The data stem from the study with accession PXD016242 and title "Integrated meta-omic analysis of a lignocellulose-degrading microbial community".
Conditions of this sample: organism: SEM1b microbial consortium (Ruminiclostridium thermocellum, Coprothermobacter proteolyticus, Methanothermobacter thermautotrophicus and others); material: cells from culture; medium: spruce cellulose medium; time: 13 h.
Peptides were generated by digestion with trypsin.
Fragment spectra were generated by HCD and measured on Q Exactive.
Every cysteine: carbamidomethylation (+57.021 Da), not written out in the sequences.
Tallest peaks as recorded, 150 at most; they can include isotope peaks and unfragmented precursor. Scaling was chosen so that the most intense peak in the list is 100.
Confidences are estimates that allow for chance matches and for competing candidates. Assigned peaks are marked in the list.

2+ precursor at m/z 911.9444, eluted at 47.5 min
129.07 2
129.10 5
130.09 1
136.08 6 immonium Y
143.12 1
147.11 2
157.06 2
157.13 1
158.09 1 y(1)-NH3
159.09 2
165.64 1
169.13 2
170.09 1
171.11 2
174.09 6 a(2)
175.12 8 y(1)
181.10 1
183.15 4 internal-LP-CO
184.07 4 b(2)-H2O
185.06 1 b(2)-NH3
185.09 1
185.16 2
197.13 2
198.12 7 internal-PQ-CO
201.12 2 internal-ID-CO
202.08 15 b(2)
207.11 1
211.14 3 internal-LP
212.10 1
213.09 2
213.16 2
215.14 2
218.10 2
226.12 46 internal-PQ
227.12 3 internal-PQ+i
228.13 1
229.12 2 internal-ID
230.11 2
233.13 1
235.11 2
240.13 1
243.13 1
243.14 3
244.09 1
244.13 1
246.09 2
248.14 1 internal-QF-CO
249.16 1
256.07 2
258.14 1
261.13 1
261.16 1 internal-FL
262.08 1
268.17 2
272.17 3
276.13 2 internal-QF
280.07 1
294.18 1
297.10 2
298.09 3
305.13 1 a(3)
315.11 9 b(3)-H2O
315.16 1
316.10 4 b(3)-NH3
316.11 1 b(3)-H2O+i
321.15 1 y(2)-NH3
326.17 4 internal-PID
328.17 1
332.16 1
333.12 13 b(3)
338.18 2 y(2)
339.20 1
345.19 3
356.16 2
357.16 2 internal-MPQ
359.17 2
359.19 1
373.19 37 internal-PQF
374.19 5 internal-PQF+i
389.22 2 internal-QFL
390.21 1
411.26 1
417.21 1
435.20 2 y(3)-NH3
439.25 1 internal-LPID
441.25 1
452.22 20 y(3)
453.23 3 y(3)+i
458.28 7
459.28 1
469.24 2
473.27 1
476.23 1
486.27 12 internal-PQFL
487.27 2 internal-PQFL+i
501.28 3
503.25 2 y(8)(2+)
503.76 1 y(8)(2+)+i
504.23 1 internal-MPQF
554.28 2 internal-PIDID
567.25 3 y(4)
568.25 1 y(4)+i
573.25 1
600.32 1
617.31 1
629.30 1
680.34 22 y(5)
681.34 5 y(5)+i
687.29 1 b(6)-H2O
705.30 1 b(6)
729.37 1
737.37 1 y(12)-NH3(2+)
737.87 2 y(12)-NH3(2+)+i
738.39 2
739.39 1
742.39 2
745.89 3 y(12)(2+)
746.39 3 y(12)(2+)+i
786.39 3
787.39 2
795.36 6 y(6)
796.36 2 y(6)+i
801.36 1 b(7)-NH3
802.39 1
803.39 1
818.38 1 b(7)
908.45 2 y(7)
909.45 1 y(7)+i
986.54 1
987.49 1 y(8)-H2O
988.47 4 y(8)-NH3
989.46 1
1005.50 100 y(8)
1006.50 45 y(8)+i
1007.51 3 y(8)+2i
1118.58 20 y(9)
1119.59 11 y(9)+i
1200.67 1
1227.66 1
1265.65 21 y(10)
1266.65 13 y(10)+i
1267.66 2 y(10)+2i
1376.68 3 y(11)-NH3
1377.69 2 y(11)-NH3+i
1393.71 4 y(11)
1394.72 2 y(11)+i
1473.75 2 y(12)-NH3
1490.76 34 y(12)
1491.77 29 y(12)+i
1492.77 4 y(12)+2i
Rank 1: NSMPQFLPIDIDNYR 99%
Modifications: none; Mass error: +1.2 ppm; Share of listed intensity explained: 82%; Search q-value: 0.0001; Source protein: Type IV pilus assembly protein PilM (Cthe_0656, A3DD62); Position in protein: 109-123; Observed mass: 1821.874 Da